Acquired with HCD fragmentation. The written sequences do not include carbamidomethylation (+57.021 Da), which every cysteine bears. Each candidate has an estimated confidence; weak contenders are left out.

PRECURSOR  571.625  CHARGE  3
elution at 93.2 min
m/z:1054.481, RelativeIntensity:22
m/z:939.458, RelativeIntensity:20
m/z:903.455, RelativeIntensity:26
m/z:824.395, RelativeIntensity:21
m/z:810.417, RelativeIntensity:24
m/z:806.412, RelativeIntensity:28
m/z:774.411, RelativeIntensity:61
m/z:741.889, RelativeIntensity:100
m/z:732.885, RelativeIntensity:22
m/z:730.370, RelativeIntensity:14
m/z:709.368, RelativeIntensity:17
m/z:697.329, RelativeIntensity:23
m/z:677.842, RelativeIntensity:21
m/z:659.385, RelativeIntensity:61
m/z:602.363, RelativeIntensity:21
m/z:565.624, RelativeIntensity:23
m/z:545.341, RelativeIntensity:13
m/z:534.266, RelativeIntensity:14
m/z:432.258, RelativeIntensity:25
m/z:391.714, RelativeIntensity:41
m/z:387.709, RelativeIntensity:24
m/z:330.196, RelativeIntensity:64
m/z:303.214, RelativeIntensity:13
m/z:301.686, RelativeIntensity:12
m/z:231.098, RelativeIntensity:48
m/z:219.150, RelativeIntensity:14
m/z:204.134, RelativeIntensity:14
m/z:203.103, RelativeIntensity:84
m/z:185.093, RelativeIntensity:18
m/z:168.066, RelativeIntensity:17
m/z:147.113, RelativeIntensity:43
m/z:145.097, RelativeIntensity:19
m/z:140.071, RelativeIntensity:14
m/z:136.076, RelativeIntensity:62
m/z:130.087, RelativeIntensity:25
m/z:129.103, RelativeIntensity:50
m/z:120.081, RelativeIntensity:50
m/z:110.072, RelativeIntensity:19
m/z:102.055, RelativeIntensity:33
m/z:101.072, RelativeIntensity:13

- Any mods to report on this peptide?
  Nope.

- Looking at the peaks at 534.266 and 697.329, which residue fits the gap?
  Measured gap 163.063 versus residue mass 163.063: a match to tyrosine (Y).

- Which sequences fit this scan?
    TEFRYLEDGGLERK - 0.99

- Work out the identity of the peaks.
  102.06 imm. E, 120.08 imm. F, 129.10 y1-H2O, 130.09 y1-NH3, 136.08 imm. Y, 147.11 y1, 203.10 a2, 231.10 b2, 301.69 y5^2, 303.21 y2, 330.20 y6^2, 387.71 y7^2, 432.26 y3, 534.27 b4, 545.34 y4, 565.62 precursor-H2O^3, 602.36 y5, 659.39 y6, 697.33 b5, 732.89 y12-H2O^2, 741.89 y12^2, 774.41 y7, 806.41 y13^2, 810.42 b6, 903.46 y8, 939.46 b7, 1054.48 b8

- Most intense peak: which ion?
  m/z 741.889 = y12^2; the last 12 residues (FRYLEDGGLERK), charge 2+.

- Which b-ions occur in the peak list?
  b2, b4, b5, b6, b7 and b8.

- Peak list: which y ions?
  y1, y2, y3, y4, y5, y6, y7, y8, y12 and y13.

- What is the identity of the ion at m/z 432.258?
  The peak at m/z 432.258 is assigned to y3, which represents the last 3 residues (ERK), charge 1+.